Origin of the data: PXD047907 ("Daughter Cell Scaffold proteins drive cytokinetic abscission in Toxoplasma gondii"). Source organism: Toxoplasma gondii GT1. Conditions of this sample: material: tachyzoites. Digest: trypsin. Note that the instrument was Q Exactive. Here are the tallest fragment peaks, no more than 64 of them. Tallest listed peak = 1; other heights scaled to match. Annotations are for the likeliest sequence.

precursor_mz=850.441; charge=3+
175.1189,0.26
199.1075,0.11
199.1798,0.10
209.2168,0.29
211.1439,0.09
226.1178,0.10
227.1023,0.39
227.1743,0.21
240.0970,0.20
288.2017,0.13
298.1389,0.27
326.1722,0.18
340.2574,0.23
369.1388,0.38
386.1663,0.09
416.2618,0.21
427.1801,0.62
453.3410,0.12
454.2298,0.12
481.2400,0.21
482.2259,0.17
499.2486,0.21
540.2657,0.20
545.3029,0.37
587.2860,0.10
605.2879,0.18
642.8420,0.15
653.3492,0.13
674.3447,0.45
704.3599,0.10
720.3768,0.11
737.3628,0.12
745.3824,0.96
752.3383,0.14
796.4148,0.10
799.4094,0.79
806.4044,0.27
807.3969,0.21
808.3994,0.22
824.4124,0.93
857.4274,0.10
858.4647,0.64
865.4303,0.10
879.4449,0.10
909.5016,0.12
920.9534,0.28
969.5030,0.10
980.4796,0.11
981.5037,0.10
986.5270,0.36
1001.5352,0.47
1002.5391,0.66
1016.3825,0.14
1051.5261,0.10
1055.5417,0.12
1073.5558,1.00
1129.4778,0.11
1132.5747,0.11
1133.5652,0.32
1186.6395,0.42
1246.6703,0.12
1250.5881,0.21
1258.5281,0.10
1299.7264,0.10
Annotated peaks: 175.1189 is y1 +R | 288.2017 is y2 +L | 416.2618 is y3 +Q | 545.3029 is y4 +E | 674.3447 is y5 +E | 745.3824 is y6 +A | 858.4647 is y7 +L | 986.5270 is y8 +Q | 1073.5558 is y9 +S | 1186.6395 is y10 +L | 1299.7264 is y11 +L | 386.1663 is b3 +QQE | 499.2486 is b4 +L | 824.4124 is b7 +PEV | 1250.5881 is b11 | 969.5030 is y8-NH3 | 1055.5417 is y9-H2O | 240.0970 is b2-NH3 | 369.1388 is b3-NH3 | 481.2400 is b4-H2O | 482.2259 is b4-NH3 | 806.4044 is b7-H2O | 796.4148 is a7 | 199.1075 is int PE-CO | 199.1798 is int LL-CO | 211.1439 is int LP | 227.1023 is int PE | 227.1743 is int LL | 298.1389 is int PEA | 326.1722 is int PEV | 427.1801 is int PEAE | 540.2657 is int PEAEL | 653.3492 is int PEAELL
Leading candidate: QQELPEVPEAELLSQLAEEQLR
Match confidence: 99%
Formula: C110H181N29O40; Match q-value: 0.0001; Protein's organism: Toxoplasma gondii; Measured neutral mass: 2548.301 Da